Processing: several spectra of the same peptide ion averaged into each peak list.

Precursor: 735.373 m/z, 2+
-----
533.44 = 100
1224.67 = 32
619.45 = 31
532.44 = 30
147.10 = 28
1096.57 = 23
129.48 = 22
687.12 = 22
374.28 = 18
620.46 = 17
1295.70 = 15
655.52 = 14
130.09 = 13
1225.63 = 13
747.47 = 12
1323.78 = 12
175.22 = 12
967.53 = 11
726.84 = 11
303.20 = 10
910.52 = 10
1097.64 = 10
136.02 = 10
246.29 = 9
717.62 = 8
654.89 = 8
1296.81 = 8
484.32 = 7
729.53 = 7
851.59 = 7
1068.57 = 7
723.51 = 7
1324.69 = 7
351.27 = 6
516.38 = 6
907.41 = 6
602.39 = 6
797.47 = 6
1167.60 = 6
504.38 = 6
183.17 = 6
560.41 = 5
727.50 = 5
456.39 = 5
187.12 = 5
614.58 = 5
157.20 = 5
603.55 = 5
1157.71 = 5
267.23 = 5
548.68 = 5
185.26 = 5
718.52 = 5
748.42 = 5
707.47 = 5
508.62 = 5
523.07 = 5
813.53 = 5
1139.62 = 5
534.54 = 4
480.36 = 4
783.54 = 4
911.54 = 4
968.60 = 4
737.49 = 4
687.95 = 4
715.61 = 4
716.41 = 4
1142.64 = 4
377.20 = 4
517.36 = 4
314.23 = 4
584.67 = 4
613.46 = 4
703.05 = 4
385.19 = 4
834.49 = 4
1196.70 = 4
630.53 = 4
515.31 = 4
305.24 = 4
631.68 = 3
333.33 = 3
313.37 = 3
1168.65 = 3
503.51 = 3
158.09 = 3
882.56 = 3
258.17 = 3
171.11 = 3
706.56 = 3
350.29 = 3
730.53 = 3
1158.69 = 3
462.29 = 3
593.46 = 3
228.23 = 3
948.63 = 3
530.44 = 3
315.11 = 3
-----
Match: RALYDQYGEAGVK (prob. 0.99)
Modified residues: none | Elemental formula: C65H100N18O21 | Calculated monoisotopic mass: 1468.7310 Da | Stretches of unproven order: R1-Y4
Annotated peaks: b11 (1224.67) | b5 (619.45) | y1 (147.10) | b9 (1096.57) | y4 (374.28) | y12-H2O or a12 (1295.70) | y1-NH3 (130.09) | b6 (747.47) | b12 (1323.78) | b8 (967.53) | y3 (303.20) | b7 (910.52) | b9 M+1 (1097.64) | Imm-Y (136.02) | y2 (246.29) | b6-H2O (729.53) | y8 (851.59) | a9 (1068.57) | y7 (723.51) | b12 M+1 (1324.69) | b5-NH3 (602.39) | b10 (1167.60) | b4 (504.38) | y6 (560.41) | b6 M+1 (748.42) | a10 (1139.62) | b7 M+1 (911.54) | b8 M+1 (968.60) | y8-NH3 (834.49) | a3 (313.37) | b10 M+1 (1168.65) | a7 (882.56)

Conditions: The biological source of the sample is Zea mays. Tandem mass spectra were obtained by HCD. The fragment scans are low resolution (about ±0.5 m/z).